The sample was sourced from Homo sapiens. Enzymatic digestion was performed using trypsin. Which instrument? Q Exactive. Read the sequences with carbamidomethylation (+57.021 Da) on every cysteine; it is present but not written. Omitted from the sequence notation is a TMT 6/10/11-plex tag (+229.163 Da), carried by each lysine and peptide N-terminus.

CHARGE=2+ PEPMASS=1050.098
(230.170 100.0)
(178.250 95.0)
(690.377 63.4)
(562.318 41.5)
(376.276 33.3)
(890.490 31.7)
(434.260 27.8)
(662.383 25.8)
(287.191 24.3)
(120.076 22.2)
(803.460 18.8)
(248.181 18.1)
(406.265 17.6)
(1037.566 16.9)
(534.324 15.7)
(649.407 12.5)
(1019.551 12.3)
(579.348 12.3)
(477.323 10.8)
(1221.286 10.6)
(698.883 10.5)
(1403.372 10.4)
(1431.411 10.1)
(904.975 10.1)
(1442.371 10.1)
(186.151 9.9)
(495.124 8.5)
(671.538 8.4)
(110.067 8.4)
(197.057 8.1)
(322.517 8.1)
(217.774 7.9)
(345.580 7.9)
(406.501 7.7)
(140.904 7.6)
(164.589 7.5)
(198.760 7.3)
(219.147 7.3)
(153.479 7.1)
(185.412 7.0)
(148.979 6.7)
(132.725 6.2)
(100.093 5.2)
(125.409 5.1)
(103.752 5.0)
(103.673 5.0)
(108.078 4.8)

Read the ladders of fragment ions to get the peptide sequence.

The uncharged mass of the precursor at m/z 1050.098 (2+) is 2098.181 Da.

From the C-terminus, the y series, with water plus one proton (19.018) as its origin:
y1 376.276: +357.258 = K(+229.16)
y2 477.323: +101.047 = T
y4 649.407: +172.084 = a gap that fits A + T (order open)
Remaining mass between the last y ion and MH+: 1449.78 = a stretch of undetermined residues

From the N-terminus, the b series, with one proton (1.007) as its origin:
b1 287.191: +286.184 = G with the terminal +229.16
b2 434.260: +147.069 = F
b3 562.318: +128.058 = Q
b4 690.377: +128.059 = Q
b5 803.460: +113.083 = L/I
b6 890.490: +87.030 = S
b7 1037.566: +147.076 = F

Joining the ladders at b 1037.566 and y 649.407: 413.22 = a stretch of undetermined residues

Partial sequence: GFQQLSF(413.22 Da)(172.084 Da)TK. Leu and Ile weigh the same, so both are written L.

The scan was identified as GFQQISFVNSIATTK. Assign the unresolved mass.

VNSI weighs 413.227, for the gap of 413.22.
AT weighs 172.085, for the gap of 172.084.
Total: 2098.183 Da calculated, 2098.181 Da from the precursor.

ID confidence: confident
What each peak is: 376.276 is y1, 477.323 is y2, 649.407 is y4, 287.191 is b1, 434.260 is b2, 562.318 is b3, 690.377 is b4, 803.460 is b5, 890.490 is b6, 1037.566 is b7, 1019.551 is b7-H2O, 406.265 is a2, 534.324 is a3, 662.383 is a4, 230.170 is whole tag